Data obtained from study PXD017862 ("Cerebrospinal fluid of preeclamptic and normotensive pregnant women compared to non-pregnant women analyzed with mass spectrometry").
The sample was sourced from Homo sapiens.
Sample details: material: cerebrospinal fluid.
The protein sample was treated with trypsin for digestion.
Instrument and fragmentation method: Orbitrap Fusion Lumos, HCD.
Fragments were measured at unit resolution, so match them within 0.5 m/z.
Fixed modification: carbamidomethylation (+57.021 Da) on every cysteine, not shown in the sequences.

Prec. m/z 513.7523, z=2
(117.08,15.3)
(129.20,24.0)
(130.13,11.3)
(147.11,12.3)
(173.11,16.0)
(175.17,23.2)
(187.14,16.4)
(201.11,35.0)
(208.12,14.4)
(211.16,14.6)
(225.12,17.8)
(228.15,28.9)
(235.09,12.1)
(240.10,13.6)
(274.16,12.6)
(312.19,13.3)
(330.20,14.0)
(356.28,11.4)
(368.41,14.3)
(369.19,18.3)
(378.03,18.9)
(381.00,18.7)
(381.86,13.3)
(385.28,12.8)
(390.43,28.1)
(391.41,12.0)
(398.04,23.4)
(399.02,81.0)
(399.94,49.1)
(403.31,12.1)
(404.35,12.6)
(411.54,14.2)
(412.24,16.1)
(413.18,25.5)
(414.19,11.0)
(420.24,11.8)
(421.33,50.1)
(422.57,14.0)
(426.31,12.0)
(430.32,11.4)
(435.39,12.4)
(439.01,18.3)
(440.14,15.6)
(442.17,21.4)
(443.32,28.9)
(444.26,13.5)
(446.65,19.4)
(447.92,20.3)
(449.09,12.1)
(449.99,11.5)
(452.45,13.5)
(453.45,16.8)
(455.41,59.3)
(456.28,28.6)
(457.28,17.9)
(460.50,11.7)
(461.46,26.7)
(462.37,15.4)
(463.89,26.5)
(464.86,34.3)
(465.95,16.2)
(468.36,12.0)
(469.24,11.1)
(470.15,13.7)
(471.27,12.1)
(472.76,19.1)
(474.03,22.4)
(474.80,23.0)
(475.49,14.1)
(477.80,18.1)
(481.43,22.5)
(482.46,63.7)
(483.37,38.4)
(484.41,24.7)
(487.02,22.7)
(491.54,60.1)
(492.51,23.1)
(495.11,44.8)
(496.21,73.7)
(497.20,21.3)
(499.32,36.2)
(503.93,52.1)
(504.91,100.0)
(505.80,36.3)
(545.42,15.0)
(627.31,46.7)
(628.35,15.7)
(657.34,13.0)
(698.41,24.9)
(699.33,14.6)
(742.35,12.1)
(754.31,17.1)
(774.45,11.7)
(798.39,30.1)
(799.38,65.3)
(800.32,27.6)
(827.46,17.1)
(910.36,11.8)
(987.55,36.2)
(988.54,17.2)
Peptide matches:
1. VQGN(deam)DISHR (85%)
Modified residues: deamidation on N4
Error: +1.0 ppm
Bond coverage: 5 of 8
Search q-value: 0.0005
Organism: Homo sapiens
Residues whose order the peaks leave open: V1-Q2, D5-S7
Ions assigned:
y1: 175.17
y2: 312.19
y5: 627.31
y6: 742.35
y7: 799.38
b2: 228.15
y8-NH3: 910.36
b2-NH3: 211.16
prec-H2O++: 504.91
y7 iso1: 800.32